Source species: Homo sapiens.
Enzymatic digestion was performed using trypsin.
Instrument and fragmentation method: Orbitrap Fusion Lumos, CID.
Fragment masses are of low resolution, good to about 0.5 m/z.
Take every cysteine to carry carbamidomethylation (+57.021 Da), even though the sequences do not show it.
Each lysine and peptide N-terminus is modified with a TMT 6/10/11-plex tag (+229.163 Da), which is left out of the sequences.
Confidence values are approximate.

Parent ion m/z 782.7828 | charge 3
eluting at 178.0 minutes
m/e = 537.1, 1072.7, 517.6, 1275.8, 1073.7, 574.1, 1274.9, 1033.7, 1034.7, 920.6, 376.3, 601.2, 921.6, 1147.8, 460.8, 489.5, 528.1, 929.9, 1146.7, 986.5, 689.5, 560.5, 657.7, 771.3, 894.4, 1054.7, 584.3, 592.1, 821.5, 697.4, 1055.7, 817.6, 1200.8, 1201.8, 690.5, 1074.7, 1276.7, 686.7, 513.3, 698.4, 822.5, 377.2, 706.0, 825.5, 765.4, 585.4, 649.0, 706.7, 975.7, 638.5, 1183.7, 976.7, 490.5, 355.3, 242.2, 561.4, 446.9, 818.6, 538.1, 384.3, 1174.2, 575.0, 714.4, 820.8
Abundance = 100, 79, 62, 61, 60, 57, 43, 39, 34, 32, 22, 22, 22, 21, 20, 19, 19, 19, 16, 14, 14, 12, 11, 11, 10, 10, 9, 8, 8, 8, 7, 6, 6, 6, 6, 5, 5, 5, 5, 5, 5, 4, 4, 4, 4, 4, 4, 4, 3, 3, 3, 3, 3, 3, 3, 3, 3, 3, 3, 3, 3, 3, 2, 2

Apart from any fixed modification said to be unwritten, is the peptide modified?
None to report.

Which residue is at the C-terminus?
Lysine, written K.

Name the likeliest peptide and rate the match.
- ALYEDVILQPGTQEALK	high, 99%

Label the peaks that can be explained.
376.3 y1 | 377.2 y1 M+1 | 460.8 b6++ | 489.5 y2 | 490.5 y2 M+1 | 517.6 b7++ | 528.1 y8-H2O++ | 537.1 y8++ | 560.5 y3 | 561.4 y3 M+1 | 574.1 b8++ | 592.1 y9-H2O++ | 601.2 y9++ | 657.7 y10++ | 686.7 b10++ | 689.5 y4 | 690.5 y4 M+1 | 817.6 y5 | 818.6 y5 M+1 | 821.5 b5 | 822.5 b5 M+1 | 894.4 b14++ | 920.6 b6 | 921.6 b6 M+1 | 929.9 b15++ | 975.7 y7 | 986.5 b16++ | 1033.7 b7 | 1054.7 y8-H2O | 1072.7 y8 | 1073.7 y8 M+1 | 1146.7 b8 | 1183.7 y9-NH3 | 1200.8 y9 | 1274.9 b9

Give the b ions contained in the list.
b5, b6, b7, b8, b9, b10, b14, b15 and b16.

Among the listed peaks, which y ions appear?
y1, y2, y3, y4, y5, y7, y8, y9 and y10.

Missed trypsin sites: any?
No site was missed.